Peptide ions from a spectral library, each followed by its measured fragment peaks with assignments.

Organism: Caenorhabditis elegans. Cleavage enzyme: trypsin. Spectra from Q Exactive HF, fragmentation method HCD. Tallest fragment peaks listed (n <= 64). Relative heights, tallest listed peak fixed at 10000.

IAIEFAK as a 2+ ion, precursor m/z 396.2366
> {69.070, 529}
> {70.065, 467}
> {72.081, 114}
> {84.081, 165} "immonium K-NH3"
> {86.097, 10000} "immonium L/I"
> {97.982, 309}
> {110.072, 153}
> {120.081, 163} "immonium F"
> {129.102, 494} "y1-H2O"
> {130.087, 210} "y1-NH3"
> {137.859, 130}
> {147.112, 685} "y1"
> {157.134, 2126} "a2"
> {185.129, 1366} "b2"
> {187.775, 123}
> {218.150, 698} "y2"
> {228.581, 238}
> {243.134, 508} "int IE"
> {314.170, 407} "int AIE"
> {365.219, 978} "y3"
> {461.240, 163} "int AIEF"
> {476.253, 171} "y4-H2O"
> {494.263, 561} "y4"
> {607.345, 987} "y5"
> {678.380, 1342} "y6"
Match probability: 99%

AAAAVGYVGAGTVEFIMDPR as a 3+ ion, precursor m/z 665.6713
> {143.082, 760} "b2"
> {169.098, 266}
> {175.119, 1061} "y1"
> {214.119, 1321} "b3"
> {228.712, 221}
> {228.732, 197}
> {257.159, 224} "a4"
> {272.172, 10000} "y2"
> {285.156, 926} "b4"
> {286.156, 212}
> {339.204, 204}
> {356.232, 240} "a5"
> {384.224, 302} "b5"
> {441.243, 203} "b6"
> {518.240, 273} "y4"
> {560.279, 682}
> {631.323, 857} "y5"
> {687.350, 240} "y13-H2O^2+"
> {778.387, 795} "y6"
> {779.403, 212}
> {907.433, 941} "y7"
Match probability: 99%

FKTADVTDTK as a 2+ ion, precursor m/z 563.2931
> {84.044, 180}
> {84.081, 2092} "immonium K-NH3"
> {86.096, 249}
> {102.055, 183}
> {105.066, 370}
> {110.071, 207}
> {120.081, 1235} "immonium F"
> {129.102, 10000} "y1-H2O"
> {136.076, 651}
> {147.113, 795} "y1"
> {216.098, 210}
> {230.149, 303} "y2-H2O"
> {231.149, 197}
> {248.161, 2349} "y2"
> {259.142, 234} "b2-NH3"
> {276.171, 1669} "b2"
> {288.117, 674} "int TAD"
> {304.161, 199}
> {464.232, 324} "y4"
> {678.334, 255} "y6"
> {749.364, 648} "y7"
> {832.409, 222} "y8-H2O"
> {850.416, 3279} "y8"
Match probability: 99%

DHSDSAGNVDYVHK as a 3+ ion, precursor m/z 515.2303
> {110.071, 3828} "immonium H"
> {127.050, 502} "b2^2+"
> {129.102, 4521} "y1-H2O"
> {130.086, 590} "y1-NH3"
> {133.538, 518}
> {136.076, 913} "immonium Y"
> {143.118, 501}
> {147.113, 775} "y1"
> {175.119, 937}
> {215.103, 665}
> {225.097, 717} "a2"
> {229.212, 585}
> {253.093, 1926} "b2"
> {261.154, 717}
> {266.160, 1060} "y2-H2O"
> {284.172, 1956} "y2"
> {288.204, 10000}
> {301.113, 540}
> {407.732, 923}
> {429.688, 764}
> {465.248, 3093}
> {500.281, 1772}
> {524.178, 632} "b5-H2O"
> {542.183, 1072} "b5"
> {546.302, 616} "y4"
> {620.288, 627}
> {629.378, 892}
> {661.327, 2167} "y5"
> {670.246, 701} "b7"
> {721.314, 662}
> {741.363, 1881}
> {784.281, 978} "b8"
> {929.480, 748}
Match probability: 99%